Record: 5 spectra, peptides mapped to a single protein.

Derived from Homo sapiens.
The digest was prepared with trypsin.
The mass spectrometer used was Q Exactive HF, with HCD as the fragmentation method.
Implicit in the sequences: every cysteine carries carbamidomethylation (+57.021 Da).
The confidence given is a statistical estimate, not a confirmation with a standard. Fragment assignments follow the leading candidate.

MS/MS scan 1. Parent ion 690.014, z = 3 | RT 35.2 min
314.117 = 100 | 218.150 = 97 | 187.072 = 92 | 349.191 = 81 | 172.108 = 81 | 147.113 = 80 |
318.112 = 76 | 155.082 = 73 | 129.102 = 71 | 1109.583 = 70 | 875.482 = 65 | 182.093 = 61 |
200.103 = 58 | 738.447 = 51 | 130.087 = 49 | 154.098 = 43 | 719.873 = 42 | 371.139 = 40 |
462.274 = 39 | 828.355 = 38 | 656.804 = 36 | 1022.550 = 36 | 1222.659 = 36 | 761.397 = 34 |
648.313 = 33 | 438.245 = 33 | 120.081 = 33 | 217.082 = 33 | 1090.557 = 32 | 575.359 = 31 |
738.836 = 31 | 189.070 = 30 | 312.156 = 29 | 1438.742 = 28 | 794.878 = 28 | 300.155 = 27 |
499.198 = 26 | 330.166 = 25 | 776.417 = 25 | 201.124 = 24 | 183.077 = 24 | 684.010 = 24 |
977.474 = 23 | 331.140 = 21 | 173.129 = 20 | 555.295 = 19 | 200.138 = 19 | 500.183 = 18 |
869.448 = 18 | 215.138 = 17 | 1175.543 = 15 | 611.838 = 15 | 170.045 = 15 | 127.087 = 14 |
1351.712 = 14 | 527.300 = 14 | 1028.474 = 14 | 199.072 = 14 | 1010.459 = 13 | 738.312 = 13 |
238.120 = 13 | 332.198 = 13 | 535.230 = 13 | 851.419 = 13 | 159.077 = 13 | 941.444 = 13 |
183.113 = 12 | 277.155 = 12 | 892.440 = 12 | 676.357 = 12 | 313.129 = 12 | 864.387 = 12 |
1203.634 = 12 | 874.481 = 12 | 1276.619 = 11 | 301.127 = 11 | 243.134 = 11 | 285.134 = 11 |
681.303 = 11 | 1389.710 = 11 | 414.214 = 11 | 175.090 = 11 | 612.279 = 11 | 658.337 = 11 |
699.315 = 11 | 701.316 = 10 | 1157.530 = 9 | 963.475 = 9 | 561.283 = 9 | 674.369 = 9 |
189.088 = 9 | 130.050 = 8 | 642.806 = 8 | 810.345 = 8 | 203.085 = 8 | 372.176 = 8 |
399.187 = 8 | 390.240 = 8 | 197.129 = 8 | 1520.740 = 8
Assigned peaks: 147.113 (y1 +K), 218.150 (y2 +A), 349.191 (y3 +M), 462.274 (y4 +I), 575.359 (y5 +L), 875.482 (y7 +HY), 438.245 (y7^2+), 1022.550 (y8 +F), 1109.583 (y9 +S), 555.295 (y9^2+), 1222.659 (y10 +L), 611.838 (y10^2+), 1351.712 (y11 +E), 676.357 (y11^2+), 1438.742 (y12 +S), 719.873 (y12^2+), 776.417 (y13^2+ +L), 869.448 (y15^2+ +GE), 200.103 (b2 +QA), 331.140 (b3 +M), 129.102 (y1-H2O), 130.087 (y1-NH3), 200.138 (y2-H2O), 201.124 (y2-NH3), 182.093 (b2-H2O), 183.077 (b2-NH3), 314.117 (b3-NH3), 371.139 (b4-NH3), 499.198 (b5-H2O), 500.183 (b5-NH3), 612.279 (b6-H2O), 699.315 (b7-H2O), 828.355 (b8-H2O), 941.444 (b9-H2O), 1028.474 (b10-H2O), 1175.543 (b11-H2O), 656.804 (b12-H2O^2+), 794.878 (b14-H2O^2+), 851.419 (b15-H2O^2+), 172.108 (a2), 684.010 (parent-H2O^3+), 159.077 (int. GE-CO), 175.090 (int. AM-CO), 187.072 (int. GE), 189.070 (int. MG), 189.088 (int. SE-CO), 199.072 (int. SE-H2O), 203.085 (int. AM), 215.138 (int. EL-CO), 217.082 (int. SE), 243.134 (int. EL), 277.155 (int. YL), 285.134 (int. FH), 300.155 (int. GEL), 301.127 (int. HY), 312.156 (int. ELS-H2O), 318.112 (int. MGE), 330.166 (int. ELS), 390.240 (int. YLI), 414.214 (int. HYL), 527.300 (int. HYLI), 535.230 (int. SFHY), 561.283 (int. FHYL), 120.081 (immonium F)
Candidate: QAMGELSELSFHYLIMAK 0.99

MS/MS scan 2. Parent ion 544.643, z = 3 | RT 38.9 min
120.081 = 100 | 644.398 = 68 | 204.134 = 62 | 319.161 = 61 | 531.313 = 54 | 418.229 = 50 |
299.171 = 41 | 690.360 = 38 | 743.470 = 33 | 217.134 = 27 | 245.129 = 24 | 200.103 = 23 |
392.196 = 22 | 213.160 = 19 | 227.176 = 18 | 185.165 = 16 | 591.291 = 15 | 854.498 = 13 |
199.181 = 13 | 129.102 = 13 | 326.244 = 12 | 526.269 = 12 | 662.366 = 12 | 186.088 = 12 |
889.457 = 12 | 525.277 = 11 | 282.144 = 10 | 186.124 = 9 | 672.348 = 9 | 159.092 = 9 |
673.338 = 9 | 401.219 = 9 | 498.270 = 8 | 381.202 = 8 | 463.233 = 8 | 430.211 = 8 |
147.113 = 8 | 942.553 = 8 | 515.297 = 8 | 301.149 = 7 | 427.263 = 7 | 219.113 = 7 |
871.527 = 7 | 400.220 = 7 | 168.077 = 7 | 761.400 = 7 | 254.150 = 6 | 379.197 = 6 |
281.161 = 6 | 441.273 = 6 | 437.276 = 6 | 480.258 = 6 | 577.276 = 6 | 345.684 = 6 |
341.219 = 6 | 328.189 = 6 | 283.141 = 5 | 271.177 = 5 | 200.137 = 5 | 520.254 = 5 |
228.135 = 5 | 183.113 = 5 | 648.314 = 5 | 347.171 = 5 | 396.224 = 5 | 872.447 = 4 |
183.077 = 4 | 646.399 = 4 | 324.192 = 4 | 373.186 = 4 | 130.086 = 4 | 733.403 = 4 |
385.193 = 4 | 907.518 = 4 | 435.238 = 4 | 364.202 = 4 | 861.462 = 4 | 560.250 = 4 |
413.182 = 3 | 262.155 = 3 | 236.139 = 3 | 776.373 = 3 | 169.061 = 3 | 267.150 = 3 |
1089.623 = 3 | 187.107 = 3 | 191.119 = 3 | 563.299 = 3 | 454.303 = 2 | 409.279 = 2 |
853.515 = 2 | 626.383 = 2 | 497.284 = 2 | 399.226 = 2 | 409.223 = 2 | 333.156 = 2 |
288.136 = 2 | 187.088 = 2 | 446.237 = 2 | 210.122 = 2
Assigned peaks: 147.113 (y1 +K), 204.134 (y2 +G), 319.161 (y3 +D), 418.229 (y4 +V), 531.313 (y5 +L), 644.398 (y6 +L), 743.470 (y7 +V), 871.527 (y8 +Q), 942.553 (y9 +A), 1089.623 (y10 +F), 186.088 (b2 +QG), 299.171 (b3 +I), 396.224 (b4 +P), 690.360 (b6 +FF), 761.400 (b7 +A), 889.457 (b8 +Q), 129.102 (y1-H2O), 130.086 (y1-NH3), 186.124 (y2-H2O), 187.107 (y2-NH3), 301.149 (y3-H2O), 400.220 (y4-H2O), 626.383 (y6-H2O), 853.515 (y8-H2O), 854.498 (y8-NH3), 427.263 (y8-H2O^2+), 168.077 (b2-H2O), 169.061 (b2-NH3), 281.161 (b3-H2O), 282.144 (b3-NH3), 379.197 (b4-NH3), 525.277 (b5-H2O), 526.269 (b5-NH3), 672.348 (b6-H2O), 673.338 (b6-NH3), 271.177 (a3), 662.366 (a6), 733.403 (a7), 861.462 (a8), 185.165 (int. VL-CO), 191.119 (int. FA-CO), 199.181 (int. LL-CO), 200.103 (int. AQ), 200.137 (int. QV-CO), 213.160 (int. VL), 217.134 (int. PF-CO), 219.113 (int. FA), 227.176 (int. LL), 228.135 (int. QV), 245.129 (int. PF), 326.244 (int. VLL), 328.189 (int. LVD), 341.219 (int. QVL), 347.171 (int. FAQ), 392.196 (int. PFF), 441.273 (int. LLVD), 446.237 (int. FAQV), 454.303 (int. QVLL), 463.233 (int. PFFA), 591.291 (int. PFFAQ), 120.081 (immonium F)
Candidate: QGIPFFAQVLLVDGK 0.99

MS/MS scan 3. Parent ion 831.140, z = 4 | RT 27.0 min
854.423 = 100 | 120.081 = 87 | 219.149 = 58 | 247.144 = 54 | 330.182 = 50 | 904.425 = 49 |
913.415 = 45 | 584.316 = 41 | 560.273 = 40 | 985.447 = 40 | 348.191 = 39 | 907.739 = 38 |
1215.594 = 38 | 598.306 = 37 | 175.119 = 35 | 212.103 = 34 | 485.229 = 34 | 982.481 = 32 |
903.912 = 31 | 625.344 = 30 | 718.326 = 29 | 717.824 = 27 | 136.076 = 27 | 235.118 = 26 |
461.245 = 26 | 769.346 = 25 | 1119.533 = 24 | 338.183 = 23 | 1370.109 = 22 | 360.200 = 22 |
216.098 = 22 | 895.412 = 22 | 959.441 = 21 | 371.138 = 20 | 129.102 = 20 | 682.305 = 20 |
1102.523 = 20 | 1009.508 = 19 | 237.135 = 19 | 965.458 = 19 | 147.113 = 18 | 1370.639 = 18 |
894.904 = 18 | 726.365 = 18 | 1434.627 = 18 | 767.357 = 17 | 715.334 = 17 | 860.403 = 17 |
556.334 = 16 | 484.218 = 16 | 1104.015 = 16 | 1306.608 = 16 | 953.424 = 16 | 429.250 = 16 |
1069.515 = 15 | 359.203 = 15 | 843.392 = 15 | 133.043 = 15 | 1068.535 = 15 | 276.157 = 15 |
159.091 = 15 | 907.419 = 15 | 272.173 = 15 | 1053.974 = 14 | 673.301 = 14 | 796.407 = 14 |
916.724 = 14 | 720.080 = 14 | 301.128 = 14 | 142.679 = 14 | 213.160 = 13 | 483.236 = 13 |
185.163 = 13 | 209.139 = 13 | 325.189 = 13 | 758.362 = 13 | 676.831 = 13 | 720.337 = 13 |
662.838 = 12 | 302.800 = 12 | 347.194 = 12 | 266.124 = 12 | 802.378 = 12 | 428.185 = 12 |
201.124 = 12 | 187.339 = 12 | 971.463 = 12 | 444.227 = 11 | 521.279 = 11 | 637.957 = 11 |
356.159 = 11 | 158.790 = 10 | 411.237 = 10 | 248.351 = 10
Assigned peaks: 175.119 (y1 +R), 360.200 (y3 +AN), 461.245 (y4 +T), 598.306 (y5 +H), 726.365 (y6 +Q), 854.423 (y8 +GA), 982.481 (y9 +Q), 1119.533 (y10 +H), 560.273 (y10^2+), 682.305 (y12^2+ +ED), 1434.627 (y13 +A), 717.824 (y13^2+), 767.357 (y14^2+ +V), 860.403 (y15^2+ +W), 903.912 (y16^2+ +S), 985.447 (y17^2+ +Y), 1053.974 (y18^2+ +H), 913.415 (y23^3+), 247.144 (b2 +VF), 348.191 (b3 +T), 584.316 (b5 +VH), 1068.535 (b9), 1215.594 (b10 +F), 676.831 (b11^2+ +H), 758.362 (b12^2+ +Y), 894.904 (b14^2+ +SW), 444.227 (y4-NH3), 965.458 (y9-NH3), 483.236 (y9-NH3^2+), 1102.523 (y10-NH3), 673.301 (y12-H2O^2+), 895.412 (y16-NH3^2+), 330.182 (b3-H2O), 429.250 (b4-H2O), 971.463 (b16-NH3^2+), 219.149 (a2), 201.124 (int. TV), 209.139 (int. VH-CO), 212.103 (int. PN), 235.118 (int. HP), 237.135 (int. VH), 266.124 (int. HQ), 301.128 (int. HY), 325.189 (int. PNL), 338.183 (int. TVH), 769.346 (int. PNLCFH), 120.081 (immonium F), 133.043 (immonium C(cam)), 136.076 (immonium Y), 159.091 (immonium W), 718.326 (y13^2+ isotope)
Candidate: VFTVHPNLCFHYSWVAEDHQGAQHTANR 0.99

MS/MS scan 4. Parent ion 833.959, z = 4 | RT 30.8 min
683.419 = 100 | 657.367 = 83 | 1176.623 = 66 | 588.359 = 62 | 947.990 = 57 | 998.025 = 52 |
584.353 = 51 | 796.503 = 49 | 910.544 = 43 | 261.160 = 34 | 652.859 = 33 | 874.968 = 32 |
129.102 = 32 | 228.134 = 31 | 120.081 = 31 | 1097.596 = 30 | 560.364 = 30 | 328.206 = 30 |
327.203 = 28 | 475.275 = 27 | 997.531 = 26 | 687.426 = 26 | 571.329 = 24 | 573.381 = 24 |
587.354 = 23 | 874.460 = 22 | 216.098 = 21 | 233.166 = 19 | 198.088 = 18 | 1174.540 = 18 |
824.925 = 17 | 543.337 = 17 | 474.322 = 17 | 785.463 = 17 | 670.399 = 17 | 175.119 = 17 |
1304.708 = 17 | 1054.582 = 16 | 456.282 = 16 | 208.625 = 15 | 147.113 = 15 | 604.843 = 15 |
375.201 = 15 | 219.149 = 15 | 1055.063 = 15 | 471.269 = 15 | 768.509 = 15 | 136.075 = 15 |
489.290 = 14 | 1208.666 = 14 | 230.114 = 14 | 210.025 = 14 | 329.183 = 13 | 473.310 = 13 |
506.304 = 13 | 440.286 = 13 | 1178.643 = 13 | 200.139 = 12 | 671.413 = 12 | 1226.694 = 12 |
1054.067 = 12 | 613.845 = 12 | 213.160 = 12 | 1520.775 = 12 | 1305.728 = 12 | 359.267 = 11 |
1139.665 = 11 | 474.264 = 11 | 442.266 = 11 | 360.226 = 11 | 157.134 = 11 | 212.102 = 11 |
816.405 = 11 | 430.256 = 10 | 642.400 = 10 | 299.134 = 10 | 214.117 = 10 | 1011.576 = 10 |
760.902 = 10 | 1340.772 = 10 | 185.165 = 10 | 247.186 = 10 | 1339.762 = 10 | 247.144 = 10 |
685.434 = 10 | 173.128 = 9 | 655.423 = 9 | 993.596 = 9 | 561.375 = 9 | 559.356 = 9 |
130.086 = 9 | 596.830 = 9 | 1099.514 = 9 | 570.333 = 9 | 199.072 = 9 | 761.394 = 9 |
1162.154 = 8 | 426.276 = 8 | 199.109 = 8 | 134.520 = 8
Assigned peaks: 175.119 (y1 +R), 657.367 (y6), 329.183 (y6^2+), 785.463 (y7 +K), 1176.623 (y10 +PMY), 1304.708 (y11 +K), 652.859 (y11^2+), 1520.775 (y13 +TD), 760.902 (y13^2+), 824.925 (y14^2+ +Q), 874.460 (y15^2+ +V), 947.990 (y16^2+ +F), 997.531 (y17^2+ +V), 1054.067 (y18^2+ +L), 1097.596 (y19^2+ +S), 471.269 (b4), 584.353 (b5 +L), 683.419 (b6 +V), 796.503 (b7 +L), 910.544 (b8 +N), 1011.576 (b9 +T), 506.304 (b9^2+), 1139.665 (b10 +Q), 570.333 (b10^2+), 1226.694 (b11 +S), 613.845 (b11^2+), 1339.762 (b12 +L), 670.399 (b12^2+), 816.405 (y14-NH3^2+), 993.596 (b9-H2O), 1208.666 (b11-H2O), 604.843 (b11-H2O^2+), 655.423 (a6), 768.509 (a7), 185.165 (int. VL-CO), 198.088 (int. NT-H2O), 200.139 (int. LN-CO), 212.102 (int. TQ-H2O), 213.160 (int. VL), 216.098 (int. NT), 219.149 (int. VF-CO), 228.134 (int. LN), 230.114 (int. TQ), 247.144 (int. VF), 327.203 (int. VLN), 360.226 (int. LVF), 375.201 (int. FVQ), 440.286 (int. LVLN), 120.081 (immonium F), 136.075 (immonium Y), 874.968 (y15^2+ isotope), 998.025 (y17^2+ isotope), 1340.772 (b12 isotope)
Candidate: RNTVLVLNTQSLVFVQTDKPMYKPGQTVR 0.99

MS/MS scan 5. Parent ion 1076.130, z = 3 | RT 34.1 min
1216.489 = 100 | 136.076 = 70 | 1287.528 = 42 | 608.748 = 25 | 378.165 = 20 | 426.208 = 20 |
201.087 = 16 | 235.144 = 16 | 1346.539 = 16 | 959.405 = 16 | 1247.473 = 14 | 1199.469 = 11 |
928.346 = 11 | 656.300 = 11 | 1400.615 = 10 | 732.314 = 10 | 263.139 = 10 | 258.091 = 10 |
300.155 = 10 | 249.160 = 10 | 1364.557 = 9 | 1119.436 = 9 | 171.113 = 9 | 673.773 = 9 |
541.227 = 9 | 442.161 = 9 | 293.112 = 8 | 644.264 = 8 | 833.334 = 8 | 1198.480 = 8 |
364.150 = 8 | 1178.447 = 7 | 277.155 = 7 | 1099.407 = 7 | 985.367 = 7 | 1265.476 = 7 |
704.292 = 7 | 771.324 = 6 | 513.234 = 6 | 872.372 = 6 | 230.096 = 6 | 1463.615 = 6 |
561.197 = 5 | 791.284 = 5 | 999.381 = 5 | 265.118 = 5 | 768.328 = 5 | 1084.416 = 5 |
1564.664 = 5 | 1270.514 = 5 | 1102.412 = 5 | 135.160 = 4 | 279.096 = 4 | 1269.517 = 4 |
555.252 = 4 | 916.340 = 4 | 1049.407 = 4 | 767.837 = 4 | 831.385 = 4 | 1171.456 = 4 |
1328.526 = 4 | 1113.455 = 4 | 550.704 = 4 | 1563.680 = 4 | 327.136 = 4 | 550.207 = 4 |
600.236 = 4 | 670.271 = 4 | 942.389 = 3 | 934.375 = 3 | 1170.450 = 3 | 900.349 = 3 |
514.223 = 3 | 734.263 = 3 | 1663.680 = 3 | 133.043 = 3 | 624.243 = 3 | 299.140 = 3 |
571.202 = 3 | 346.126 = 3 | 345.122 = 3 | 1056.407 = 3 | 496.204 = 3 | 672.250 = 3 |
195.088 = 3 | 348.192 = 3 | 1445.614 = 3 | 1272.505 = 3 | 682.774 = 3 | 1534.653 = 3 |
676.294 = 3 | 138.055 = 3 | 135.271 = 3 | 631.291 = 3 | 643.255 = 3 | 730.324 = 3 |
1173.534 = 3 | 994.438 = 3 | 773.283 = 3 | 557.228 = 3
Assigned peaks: 426.208 (y4), 555.252 (y5 +E), 656.300 (y6 +T), 771.324 (y7 +D), 872.372 (y8 +T), 959.405 (y9 +S), 1119.436 (y10 +C), 1216.489 (y11 +P), 608.748 (y11^2+), 1287.528 (y12 +A), 644.264 (y12^2+), 1400.615 (y13 +I), 1563.680 (y14 +Y), 263.139 (b2 +VY), 378.165 (b3 +D), 541.227 (b4 +Y), 704.292 (b5 +Y), 833.334 (b6 +E), 934.375 (b7 +T), 1049.407 (b8 +D), 1178.447 (b9 +E), 1265.476 (b10 +S), 1364.557 (b11 +V), 1463.615 (b12 +V), 1534.653 (b13 +A), 1663.680 (b14 +E), 942.389 (y9-NH3), 1102.412 (y10-NH3), 1198.480 (y11-H2O), 1199.469 (y11-NH3), 600.236 (y11-NH3^2+), 1269.517 (y12-H2O), 1270.514 (y12-NH3), 1247.473 (b10-H2O), 1346.539 (b11-H2O), 1445.614 (b12-H2O), 235.144 (a2), 513.234 (a4), 676.294 (a5), 171.113 (int. VA), 195.088 (int. HG), 201.087 (int. AE), 230.096 (int. PC-CO), 249.160 (int. YI-CO), 258.091 (int. PC), 265.118 (int. YE-CO), 277.155 (int. YI), 279.096 (int. YD), 293.112 (int. YE), 299.140 (int. YY-CO), 300.155 (int. VAE), 327.136 (int. YY), 345.122 (int. PCS), 346.126 (int. ETD), 348.192 (int. YIA), 364.150 (int. AEY), 442.161 (int. YDY), 561.197 (int. PCSTD), 571.202 (int. DYYE), 133.043 (immonium C(cam)), 136.076 (immonium Y)
Candidate: VYDYYETDESVVAEYIAPCSTDTEHGNV 0.99

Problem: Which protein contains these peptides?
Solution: Pregnancy zone protein (PZP, P20742).

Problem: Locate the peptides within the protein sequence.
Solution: RNTVLVLNTQSLVFVQTDKPMYKPGQTVR (116-144), QGIPFFAQVLLVDGK (357-371), VFTVHPNLCFHYSWVAEDHQGAQHTANR (419-446), QAMGELSELSFHYLIMAK (481-498), VYDYYETDESVVAEYIAPCSTDTEHGNV (1455-1482).

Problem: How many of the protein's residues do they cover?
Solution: The coverage comes to 118 of 1482 residues, or 8%.